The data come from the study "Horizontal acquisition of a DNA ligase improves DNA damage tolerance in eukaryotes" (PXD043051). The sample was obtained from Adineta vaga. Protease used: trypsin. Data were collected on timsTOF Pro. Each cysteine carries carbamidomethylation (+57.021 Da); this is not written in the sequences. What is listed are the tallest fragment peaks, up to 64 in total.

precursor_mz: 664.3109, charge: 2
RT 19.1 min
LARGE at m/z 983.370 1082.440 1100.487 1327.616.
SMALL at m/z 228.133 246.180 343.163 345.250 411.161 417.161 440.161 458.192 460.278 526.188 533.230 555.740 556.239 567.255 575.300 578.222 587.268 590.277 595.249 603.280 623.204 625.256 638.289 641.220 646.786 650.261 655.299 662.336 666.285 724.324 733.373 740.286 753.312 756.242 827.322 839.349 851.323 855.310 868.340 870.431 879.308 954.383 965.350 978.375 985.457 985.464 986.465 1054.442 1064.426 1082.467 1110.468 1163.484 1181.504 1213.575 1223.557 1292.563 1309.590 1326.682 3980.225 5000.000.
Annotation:
ion	m/z
y2 +VK	246.180
y3 +V	345.250
y4 +D	460.278
y5 +D	575.300
y6 +S	662.336
y7 +A	733.373
y8 +H	870.431
y9 +D	985.457
y10 +D	1100.487
y11 +I	1213.575
b2 +NI	228.133
b3 +D	343.163
b4 +D	458.192
b5 +H	595.249
b6 +A	666.285
b7 +S	753.312
b8 +D	868.340
b9 +D	983.370
b10 +V	1082.440
b11 +V	1181.504
y10-18	1082.467
b5-17	578.222
b8-17	851.323
b9-18	965.350
b10-18	1064.426
b11-18	1163.484
a5	567.255
a6	638.289
a10	1054.442
prec-18^2	655.299
prec	1327.616
DHAS internal	411.161
SDDV internal	417.161
y9 M+1	986.465
Rank 1: NIDDHASDDVVK
How sure: 99%
Modifications: none | Molecular formula: C54H86N16O23 | Theoretical neutral mass: 1326.6052 Da | Explained intensity: 75% | Bonds covered: 11 of 11 | Stretches of unproven order: none